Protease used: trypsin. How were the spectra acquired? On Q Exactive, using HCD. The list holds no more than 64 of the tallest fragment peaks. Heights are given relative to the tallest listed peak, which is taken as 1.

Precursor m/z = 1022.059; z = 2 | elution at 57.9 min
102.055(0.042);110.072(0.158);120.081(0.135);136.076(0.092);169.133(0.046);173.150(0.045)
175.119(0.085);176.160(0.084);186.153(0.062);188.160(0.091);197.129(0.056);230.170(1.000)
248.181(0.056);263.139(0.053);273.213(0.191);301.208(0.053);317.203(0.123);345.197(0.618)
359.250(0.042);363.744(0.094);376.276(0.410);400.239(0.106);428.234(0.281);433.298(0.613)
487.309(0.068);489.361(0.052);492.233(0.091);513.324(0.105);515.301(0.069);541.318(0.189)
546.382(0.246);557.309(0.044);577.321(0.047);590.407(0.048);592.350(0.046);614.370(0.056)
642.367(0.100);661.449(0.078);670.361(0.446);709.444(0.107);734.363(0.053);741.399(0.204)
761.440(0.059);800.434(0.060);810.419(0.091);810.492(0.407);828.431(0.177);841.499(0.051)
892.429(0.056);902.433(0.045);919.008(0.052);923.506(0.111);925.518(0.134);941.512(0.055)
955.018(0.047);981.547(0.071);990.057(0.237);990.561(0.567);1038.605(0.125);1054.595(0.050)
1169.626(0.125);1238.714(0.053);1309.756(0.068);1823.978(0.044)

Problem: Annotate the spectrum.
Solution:
* 102.06 = E immonium
* 136.08 = Y immonium
* 230.17 = tag ion
* 317.20 = a(1)
* 345.20 = b(1)
* 359.25 = y(1)-NH3
* 376.28 = y(1)
* 428.23 = b(2)-CH4SO
* 433.30 = y(2)
* 492.23 = b(2)
* 541.32 = b(3)-CH4SO
* 546.38 = y(3)
* 577.32 = a(3)
* 670.36 = b(4)-CH4SO
* 709.44 = y(4)
* 734.36 = b(4)
* 741.40 = b(5)-CH4SO
* 810.49 = y(5)
* 828.43 = b(6)-CH4SO
* 892.43 = b(6)
* 925.52 = y(6)
* 941.51 = b(7)-CH4SO
* 990.06 = parent-CH4SO++
* 1038.61 = y(7)
* 1054.60 = b(8)-CH4SO
* 1169.63 = b(9)-CH4SO
* 1238.71 = y(9)
* 1309.76 = y(10)

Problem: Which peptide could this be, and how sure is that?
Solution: (+229.16)-DM(+15.99)LEASILDTYLGK(+229.16), 0.99

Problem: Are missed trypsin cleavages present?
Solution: Missed sites: 0.

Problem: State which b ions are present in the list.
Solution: b1, b2, b4 and b6.

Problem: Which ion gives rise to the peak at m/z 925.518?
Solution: The ion observed at m/z 925.518 is y(6). It represents the last 6 residues (DTYLGK), charge 1+.

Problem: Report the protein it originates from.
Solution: T-complex protein 1 subunit theta (Cct8, P42932), residues 491 to 504; the same sequence is also encoded elsewhere (other genes: 1).